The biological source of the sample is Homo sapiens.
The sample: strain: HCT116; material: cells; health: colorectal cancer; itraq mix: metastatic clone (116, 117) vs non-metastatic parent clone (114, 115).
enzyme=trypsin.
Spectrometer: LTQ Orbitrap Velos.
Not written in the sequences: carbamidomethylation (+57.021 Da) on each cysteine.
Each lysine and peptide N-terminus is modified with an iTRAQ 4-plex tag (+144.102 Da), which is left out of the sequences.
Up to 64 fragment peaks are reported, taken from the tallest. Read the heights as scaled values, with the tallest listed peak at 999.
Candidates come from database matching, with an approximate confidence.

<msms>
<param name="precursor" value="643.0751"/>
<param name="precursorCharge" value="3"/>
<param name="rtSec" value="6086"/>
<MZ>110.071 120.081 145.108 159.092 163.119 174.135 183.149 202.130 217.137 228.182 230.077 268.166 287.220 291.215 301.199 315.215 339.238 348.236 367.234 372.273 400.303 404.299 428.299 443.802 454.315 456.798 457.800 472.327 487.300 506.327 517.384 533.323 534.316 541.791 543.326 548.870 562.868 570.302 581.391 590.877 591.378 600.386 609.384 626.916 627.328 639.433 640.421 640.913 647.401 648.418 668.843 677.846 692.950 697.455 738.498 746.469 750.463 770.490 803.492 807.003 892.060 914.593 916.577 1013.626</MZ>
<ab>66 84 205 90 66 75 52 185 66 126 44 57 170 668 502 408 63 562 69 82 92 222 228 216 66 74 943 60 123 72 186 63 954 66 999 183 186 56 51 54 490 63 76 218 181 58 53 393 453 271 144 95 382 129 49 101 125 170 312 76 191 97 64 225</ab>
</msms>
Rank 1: GLIDVKPLGVIWGK, probability 99%
Molecular formula: C84[13C]9H155N20[15N]3O20
Calculated monoisotopic mass: 1926.2032 Da
Intensity explained: 70%
Cleavages seen: 12 of 13
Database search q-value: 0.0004
Source protein: Ubiquitin-like domain-containing CTD phosphatase 1 (UBLCP1, Q8WVY7)
Location: 225-238
Measured neutral mass: 1926.203 Da
Assigned peaks:
  145.108 whole tag
  159.092 W immonium
  174.135 a1
  202.130 b1
  268.166 int(PLG)
  287.220 a2
  291.215 y1
  315.215 b2
  348.236 y2
  367.234 int(PLGV)
  372.273 int(VK)
  400.303 a3
  428.299 b3
  457.800 b6(2+)
  487.300 int(DVK)
  506.327 b7(2+)
  534.316 y3
  543.326 b4
  562.868 b8(2+)
  591.378 b9(2+)
  600.386 int(IDVK)
  640.913 b10(2+)
  647.401 y4
  692.950 y10(2+)
  697.455 b11(2+)
  746.469 y5
  750.463 y11(2+)
  803.492 y6
  807.003 y12(2+)
  914.593 b6
  916.577 y7
  1013.626 y8